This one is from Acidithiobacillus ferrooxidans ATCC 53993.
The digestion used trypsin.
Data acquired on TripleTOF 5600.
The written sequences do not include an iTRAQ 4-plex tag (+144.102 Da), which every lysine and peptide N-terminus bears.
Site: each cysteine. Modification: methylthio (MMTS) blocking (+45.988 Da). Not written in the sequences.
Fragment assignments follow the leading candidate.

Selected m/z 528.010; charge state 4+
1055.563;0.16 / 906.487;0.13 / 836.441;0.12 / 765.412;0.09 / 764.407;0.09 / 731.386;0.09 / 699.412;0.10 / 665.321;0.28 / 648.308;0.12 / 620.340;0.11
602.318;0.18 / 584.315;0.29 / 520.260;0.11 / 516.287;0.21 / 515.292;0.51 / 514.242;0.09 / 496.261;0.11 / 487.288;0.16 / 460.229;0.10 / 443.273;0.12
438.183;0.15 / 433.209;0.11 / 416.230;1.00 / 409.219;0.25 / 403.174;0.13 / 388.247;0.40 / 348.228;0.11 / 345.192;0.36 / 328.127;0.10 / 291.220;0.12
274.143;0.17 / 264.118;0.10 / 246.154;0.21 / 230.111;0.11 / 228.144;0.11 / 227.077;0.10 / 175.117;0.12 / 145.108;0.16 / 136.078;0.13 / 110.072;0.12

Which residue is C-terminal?
R, that is, arginine.

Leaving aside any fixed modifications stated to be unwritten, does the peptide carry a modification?
No modification to report.

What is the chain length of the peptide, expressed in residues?
It has 18 residues.

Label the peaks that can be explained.
175.117 = y1+, 246.154 = y2+, 409.219 = y3+, 764.407 = y6+, 906.487 = y8+, 345.192 = b2+, 416.230 = b3+, 515.292 = b4+, 602.318 = b5+, 228.144 = y2-H2O+, 520.260 = y4-NH3+, 648.308 = y5-NH3+, 584.315 = b5-H2O+, 136.078 = immonium Y, 145.108 = cleaved tag

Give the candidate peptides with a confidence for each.
#1 EAAVSQEDQTAAVQQYAR: secure